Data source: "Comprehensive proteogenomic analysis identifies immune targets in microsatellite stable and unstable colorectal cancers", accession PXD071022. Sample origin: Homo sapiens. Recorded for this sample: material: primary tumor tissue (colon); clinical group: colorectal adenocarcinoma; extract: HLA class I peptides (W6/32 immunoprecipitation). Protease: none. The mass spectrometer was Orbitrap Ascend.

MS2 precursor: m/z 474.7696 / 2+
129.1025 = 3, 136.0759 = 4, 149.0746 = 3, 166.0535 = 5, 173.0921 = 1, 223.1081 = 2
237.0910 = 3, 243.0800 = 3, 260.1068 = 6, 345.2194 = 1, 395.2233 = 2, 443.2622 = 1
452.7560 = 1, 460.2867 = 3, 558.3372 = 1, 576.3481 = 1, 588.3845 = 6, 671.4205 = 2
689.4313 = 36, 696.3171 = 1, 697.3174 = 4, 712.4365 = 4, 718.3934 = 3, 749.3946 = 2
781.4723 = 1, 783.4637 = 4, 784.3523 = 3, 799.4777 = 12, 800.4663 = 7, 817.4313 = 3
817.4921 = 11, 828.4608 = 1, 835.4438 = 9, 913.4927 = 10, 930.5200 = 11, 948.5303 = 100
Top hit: MQTKRTAL [almost certain]
Modified residues: none; Formula: C39H73N13O12S; Error: +2.5 ppm; Explained intensity: 70%; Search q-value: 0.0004; Protein match: Kelch-like protein 36 (KLHL36, Q8N4N3); Residues: 283-290; Species: Homo sapiens
Explained peaks:
948.5303 → precursor
689.4313 → y6
799.4777 → y7-H2O
817.4921 → y7
800.4663 → y7-NH3
588.3845 → y5
260.1068 → b2
817.4313 → b7
243.0800 → b2-NH3
460.2867 → y4
671.4205 → y6-H2O
443.2622 → y4-NH3
345.2194 → y6(2+)